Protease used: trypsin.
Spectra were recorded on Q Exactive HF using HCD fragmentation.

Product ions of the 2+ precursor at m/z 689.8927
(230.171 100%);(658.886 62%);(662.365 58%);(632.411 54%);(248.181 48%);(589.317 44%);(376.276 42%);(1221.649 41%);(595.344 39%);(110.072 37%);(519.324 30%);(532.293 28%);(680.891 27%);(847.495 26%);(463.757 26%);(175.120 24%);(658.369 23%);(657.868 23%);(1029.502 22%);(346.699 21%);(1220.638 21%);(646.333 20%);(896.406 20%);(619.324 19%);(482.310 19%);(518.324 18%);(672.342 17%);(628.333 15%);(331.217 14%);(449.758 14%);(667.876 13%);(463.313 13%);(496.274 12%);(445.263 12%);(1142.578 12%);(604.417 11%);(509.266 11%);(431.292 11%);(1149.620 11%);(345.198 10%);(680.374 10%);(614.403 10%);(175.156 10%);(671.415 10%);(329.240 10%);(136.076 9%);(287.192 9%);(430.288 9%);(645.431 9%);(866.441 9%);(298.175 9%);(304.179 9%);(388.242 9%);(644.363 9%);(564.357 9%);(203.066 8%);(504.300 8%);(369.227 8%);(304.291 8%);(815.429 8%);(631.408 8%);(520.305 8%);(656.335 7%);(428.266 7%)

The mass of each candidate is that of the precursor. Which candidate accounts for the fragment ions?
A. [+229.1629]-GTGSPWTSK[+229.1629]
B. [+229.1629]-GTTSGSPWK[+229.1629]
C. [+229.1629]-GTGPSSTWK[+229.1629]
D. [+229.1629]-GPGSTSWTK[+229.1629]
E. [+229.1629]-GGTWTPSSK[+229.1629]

A
b and y ions matched: 10 for A, 4 for B, 5 for C, 2 for D and 4 for E.

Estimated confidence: firm, 99%
Peak assignments: 230.171 -> whole tag | 287.192 -> b1 | 376.276 -> y1 | 388.242 -> b2 | 445.263 -> b3 | 463.313 -> y2 | 496.274 -> y7(2+) | 504.300 -> a4 | 532.293 -> b4 | 564.357 -> y3 | 680.891 -> precursor-18(2+) | 815.429 -> b6 | 847.495 -> y5